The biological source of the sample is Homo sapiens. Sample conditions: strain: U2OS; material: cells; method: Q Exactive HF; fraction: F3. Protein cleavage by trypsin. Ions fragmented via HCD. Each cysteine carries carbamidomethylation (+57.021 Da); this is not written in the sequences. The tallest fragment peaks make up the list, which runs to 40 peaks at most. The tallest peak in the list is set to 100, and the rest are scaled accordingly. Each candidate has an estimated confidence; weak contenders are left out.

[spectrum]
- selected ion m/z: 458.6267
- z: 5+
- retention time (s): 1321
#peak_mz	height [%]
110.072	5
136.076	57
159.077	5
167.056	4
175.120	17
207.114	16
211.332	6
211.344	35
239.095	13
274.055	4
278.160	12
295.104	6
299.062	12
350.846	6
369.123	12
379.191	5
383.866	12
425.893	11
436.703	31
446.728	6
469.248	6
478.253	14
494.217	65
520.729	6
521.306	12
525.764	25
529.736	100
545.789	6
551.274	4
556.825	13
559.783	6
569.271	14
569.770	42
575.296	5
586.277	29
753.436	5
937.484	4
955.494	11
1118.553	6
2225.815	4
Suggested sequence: LLRQNQDSYLADDSDRSHR - 0.99
Mods: none
Theoretical neutral mass: 2288.0894 Da
Error: +3.4 ppm
Bonds covered: 9 of 18
Protein: Nuclear receptor-interacting protein 1 (NRIP1, P48552)
Protein positions: 822-840
Species: Homo sapiens
Precursor neutral mass: 2288.097 Da
Annotated peaks: {"175.12": "y1 +R", "278.16": "y4 2+ +RSH", "379.19": "y6 2+ +SD", "436.70": "y7 2+ +D", "494.22": "y8 2+ +D", "529.74": "y9 2+ +A", "586.28": "y10 2+ +L", "753.44": "b6", "955.49": "b8 +DS", "478.25": "b8 2+", "1118.55": "b9 +Y", "559.78": "b9 2+", "520.73": "y9-H2O 2+", "937.48": "b8-H2O", "469.25": "b8-H2O 2+", "551.27": "b9-NH3 2+", "110.07": "imm(H)", "136.08": "imm(Y)"}